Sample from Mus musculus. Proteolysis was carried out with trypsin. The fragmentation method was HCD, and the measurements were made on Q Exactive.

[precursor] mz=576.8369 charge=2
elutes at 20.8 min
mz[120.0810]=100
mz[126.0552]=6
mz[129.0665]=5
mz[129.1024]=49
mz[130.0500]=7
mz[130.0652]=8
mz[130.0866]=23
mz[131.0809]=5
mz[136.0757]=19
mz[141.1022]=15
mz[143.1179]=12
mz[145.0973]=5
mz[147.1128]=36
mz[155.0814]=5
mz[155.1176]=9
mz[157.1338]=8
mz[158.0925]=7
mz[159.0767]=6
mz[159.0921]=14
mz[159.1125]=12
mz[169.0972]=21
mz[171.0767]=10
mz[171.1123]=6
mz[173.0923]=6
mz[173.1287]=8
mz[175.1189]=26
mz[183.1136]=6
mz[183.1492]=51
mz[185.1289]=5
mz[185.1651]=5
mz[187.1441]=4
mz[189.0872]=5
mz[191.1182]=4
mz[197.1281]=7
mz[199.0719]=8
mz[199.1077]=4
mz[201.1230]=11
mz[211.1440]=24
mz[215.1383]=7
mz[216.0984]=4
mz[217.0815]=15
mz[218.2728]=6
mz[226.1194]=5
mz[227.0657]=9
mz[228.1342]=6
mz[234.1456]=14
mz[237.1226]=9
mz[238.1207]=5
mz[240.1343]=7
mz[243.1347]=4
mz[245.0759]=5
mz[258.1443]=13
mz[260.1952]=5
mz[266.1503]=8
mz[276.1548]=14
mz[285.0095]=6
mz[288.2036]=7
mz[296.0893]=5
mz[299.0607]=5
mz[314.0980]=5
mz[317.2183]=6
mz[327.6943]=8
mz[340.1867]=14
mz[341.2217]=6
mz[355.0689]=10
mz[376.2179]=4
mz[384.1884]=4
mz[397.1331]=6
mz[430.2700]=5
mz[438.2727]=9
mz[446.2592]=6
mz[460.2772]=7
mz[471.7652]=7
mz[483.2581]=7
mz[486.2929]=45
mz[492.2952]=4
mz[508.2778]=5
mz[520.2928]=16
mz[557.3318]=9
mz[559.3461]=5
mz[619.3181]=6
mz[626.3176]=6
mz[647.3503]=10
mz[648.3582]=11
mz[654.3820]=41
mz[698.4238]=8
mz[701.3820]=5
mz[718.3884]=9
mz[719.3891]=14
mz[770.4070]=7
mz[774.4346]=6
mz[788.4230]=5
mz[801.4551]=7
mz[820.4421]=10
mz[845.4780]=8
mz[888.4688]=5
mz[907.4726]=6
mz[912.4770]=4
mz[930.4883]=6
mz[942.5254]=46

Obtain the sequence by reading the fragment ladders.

The precursor appears at m/z 576.8369 with charge 2+; its neutral mass is 1151.659 Da.

From the C-terminus, the y series, with water plus one proton (19.018) as its origin:
y1 147.1128: +128.0950 = K
y2 260.1952: +113.0824 = L/I
y3 317.2183: +57.0231 = G
y4 446.2592: +129.0409 = E
y5 559.3461: +113.0869 = L/I
y7 774.4346: +215.0885 = a gap, perhaps N + T, or Q + S
y8 845.4780: +71.0434 = A
y9 942.5254: +97.0474 = P
Going from the last y ion to the whole peptide (MH+): 210.14 = a gap, perhaps L/I + P

The steps fix [210.14]PA[215.0885]LEGLK, where a mass stands for residues that they leave open. Read L as L or I.

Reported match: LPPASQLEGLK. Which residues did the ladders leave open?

210.14: LP, 210.137 by calculation
215.0885: SQ, 215.091 by calculation
Peptide mass: 1151.655 Da (calculated).

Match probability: 0.99
Fragment matches: y1-H2O = 129.1024 | y1-NH3 = 130.0866 | y1 = 147.1128 | a2 = 183.1492 | b2 = 211.1440 | y2 = 260.1952 | int PPA = 266.1503 | y3 = 317.2183 | int PASQ = 384.1884 | y4 = 446.2592 | y9 2+ = 471.7652 | y10 2+ = 520.2928 | y5 = 559.3461 | int PASQLE = 626.3176 | y7 = 774.4346 | y8 = 845.4780 | y9 = 942.5254